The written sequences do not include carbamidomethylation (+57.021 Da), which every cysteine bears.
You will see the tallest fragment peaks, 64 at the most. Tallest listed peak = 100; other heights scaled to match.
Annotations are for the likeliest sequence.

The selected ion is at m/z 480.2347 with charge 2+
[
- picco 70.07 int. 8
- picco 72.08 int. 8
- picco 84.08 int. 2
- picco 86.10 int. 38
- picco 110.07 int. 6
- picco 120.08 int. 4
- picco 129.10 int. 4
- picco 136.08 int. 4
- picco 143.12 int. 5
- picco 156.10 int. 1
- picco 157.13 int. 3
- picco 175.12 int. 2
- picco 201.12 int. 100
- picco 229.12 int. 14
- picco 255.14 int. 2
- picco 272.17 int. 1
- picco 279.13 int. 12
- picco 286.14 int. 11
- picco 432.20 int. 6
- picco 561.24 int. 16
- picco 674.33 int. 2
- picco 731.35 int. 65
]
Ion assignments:
- imm. P, 70.07
- imm. L/I, 86.10
- y1, 175.12
- a2, 201.12
- b2, 229.12
- y2-NH3, 255.14
- y2, 272.17
- b3, 286.14
- y3, 432.20
- y4, 561.24
- y5, 674.33
- y6, 731.35
Likeliest peptide: DIGLECPR
Confidence in the match: 99%
Mods: only the fixed ones; Chemical formula: C39H66N12O14S; Mass error: +0.7 ppm; Explained intensity: 84%; Bond coverage: 6 of 7; Protein match: Carbamoyl phosphate synthase large chain (carB, Q88DU6); Residues the ladder does not order: D1-I2

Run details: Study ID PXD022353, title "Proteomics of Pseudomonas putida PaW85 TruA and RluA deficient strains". Source organism: Pseudomonas putida KT2440. Sample conditions: strain: PaW85 (KT2440 isogenic); material: whole cells; genotype: wild type; medium: M9 glucose + casamino acids; time: mid-log phase. The protease used was trypsin. MS used: LTQ Orbitrap XL.